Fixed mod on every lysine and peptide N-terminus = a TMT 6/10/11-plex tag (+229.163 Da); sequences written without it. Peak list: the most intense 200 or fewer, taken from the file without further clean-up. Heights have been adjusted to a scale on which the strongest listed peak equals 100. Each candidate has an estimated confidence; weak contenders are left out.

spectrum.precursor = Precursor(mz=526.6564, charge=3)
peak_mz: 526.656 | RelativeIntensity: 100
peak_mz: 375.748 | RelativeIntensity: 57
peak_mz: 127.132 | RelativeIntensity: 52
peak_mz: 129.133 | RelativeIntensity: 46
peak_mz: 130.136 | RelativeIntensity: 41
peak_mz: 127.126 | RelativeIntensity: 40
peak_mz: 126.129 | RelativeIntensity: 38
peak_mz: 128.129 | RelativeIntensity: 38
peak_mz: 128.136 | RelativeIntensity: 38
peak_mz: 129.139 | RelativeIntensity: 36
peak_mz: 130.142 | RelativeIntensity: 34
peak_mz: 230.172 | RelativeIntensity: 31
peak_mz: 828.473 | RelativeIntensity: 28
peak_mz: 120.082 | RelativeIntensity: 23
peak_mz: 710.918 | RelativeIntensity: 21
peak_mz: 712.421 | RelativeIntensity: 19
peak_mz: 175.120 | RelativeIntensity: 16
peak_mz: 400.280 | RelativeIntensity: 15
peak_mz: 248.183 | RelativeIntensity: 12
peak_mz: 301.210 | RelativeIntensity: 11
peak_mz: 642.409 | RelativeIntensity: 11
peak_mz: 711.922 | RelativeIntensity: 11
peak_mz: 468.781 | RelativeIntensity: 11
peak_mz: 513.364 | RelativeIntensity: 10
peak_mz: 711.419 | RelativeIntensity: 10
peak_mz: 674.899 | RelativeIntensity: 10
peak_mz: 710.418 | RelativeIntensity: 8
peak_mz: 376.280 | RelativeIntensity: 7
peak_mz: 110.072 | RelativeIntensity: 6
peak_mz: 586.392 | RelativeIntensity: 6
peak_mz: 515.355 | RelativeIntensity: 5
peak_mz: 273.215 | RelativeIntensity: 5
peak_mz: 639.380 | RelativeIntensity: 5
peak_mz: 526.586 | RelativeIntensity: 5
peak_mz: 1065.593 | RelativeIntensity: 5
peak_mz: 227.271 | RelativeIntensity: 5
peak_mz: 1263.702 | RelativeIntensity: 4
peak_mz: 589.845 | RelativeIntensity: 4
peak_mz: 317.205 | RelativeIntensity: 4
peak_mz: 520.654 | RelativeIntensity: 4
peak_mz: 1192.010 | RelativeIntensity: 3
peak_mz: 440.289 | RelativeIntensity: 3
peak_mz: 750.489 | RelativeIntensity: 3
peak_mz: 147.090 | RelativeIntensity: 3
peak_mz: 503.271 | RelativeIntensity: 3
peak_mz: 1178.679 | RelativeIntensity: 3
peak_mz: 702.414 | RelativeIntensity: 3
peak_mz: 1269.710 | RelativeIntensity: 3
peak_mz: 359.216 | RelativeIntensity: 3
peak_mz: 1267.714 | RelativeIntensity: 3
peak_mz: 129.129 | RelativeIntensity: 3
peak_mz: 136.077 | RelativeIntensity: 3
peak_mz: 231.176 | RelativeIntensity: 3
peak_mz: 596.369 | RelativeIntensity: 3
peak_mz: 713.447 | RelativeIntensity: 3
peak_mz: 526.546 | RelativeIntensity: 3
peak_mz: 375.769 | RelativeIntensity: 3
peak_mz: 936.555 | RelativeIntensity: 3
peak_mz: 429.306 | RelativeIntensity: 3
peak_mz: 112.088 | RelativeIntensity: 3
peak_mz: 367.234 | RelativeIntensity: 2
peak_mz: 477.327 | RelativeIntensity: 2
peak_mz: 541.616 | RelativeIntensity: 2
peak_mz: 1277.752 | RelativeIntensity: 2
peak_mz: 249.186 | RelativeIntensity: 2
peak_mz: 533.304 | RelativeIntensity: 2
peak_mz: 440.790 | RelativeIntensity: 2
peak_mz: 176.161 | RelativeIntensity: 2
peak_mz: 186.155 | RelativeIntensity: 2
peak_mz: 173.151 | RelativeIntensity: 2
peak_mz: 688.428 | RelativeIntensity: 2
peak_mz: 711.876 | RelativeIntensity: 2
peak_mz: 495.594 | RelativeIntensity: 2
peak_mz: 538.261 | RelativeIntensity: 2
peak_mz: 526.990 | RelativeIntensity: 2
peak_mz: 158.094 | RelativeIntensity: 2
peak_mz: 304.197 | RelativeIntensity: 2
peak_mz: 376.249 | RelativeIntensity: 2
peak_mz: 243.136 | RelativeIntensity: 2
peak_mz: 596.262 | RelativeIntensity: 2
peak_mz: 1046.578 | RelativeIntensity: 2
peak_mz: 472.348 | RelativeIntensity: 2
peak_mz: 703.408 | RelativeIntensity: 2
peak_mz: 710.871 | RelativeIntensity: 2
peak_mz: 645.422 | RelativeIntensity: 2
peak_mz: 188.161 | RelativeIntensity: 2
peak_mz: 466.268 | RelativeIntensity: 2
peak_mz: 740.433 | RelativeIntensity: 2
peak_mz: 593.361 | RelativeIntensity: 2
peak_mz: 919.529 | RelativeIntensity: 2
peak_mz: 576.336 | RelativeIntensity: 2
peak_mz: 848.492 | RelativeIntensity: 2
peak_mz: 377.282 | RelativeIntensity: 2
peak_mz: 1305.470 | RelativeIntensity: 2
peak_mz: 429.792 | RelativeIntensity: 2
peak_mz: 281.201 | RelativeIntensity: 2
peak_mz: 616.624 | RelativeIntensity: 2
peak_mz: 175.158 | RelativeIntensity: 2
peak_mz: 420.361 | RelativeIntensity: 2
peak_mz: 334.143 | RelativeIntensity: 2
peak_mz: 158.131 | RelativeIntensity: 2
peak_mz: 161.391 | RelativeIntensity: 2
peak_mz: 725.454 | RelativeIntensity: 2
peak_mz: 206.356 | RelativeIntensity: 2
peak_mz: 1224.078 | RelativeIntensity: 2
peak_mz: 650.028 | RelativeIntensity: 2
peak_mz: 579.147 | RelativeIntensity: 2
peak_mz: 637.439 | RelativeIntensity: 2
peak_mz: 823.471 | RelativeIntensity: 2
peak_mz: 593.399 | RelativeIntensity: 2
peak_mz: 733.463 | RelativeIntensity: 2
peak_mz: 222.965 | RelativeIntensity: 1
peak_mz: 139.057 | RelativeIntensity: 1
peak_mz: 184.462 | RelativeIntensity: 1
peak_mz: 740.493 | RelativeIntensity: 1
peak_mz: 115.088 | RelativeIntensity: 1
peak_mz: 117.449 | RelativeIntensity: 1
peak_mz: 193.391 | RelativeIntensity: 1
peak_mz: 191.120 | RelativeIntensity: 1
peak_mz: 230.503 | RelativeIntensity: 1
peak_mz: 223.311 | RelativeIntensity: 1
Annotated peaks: y1 (175.120) | y4 (750.489) | y4^2+ (375.748) | y6 (936.555) | y6^2+ (468.781) | y7 (1065.593) | y7^2+ (533.304) | y8 (1178.679) | y8^2+ (589.845) | y9 (1277.752) | y9^2+ (639.380) | b1 (301.210) | b2 (400.280) | b3 (513.364) | b4 (642.409) | b5 (713.447) | b6 (828.473) | b8 (1046.578) | y1-17 (158.094) | y2-17 (515.355) | y3-17 (586.392) | y4-17 (733.463) | y4-17^2+ (367.234) | y5-17 (848.492) | y6-17 (919.529) | a1 (273.215) | prec-18^3+ (520.654) | prec^3+ (526.656) | LE internal (243.136) | ADF internal (334.143) | AK internal (429.306) | imm R-17 (112.088) | imm F (120.082) | intact tag (230.172) | reporter ion (126.129) | reporter ion (127.126) | reporter ion (127.132) | reporter ion (128.129) | reporter ion (128.136) | reporter ion (129.129) | reporter ion (129.133) | reporter ion (129.139) | reporter ion (130.136) | reporter ion (130.142) | intact tag iso1 (231.176) | y4^2+ iso1 (376.249) | prec^3+ iso1 (526.990)
What it could be:
1) AVLEADFAKR	99%
Modified residues: only the fixed ones; Formula: C66[13C]8H122N16[15N]2O19; Calculated mass: 1576.9343 Da; Bond coverage: 8 of 9; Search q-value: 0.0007; Taxon: Homo sapiens; Specificity: one end was not made by the enzyme; Order not fixed by the main ion series: F7-A8

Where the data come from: Derived from Homo sapiens. Recorded for this sample: strain: SK-MEL-28; material: melanoma cells. The protease used was trypsin. MS/MS on Orbitrap Exploris 480, fragmentation by HCD.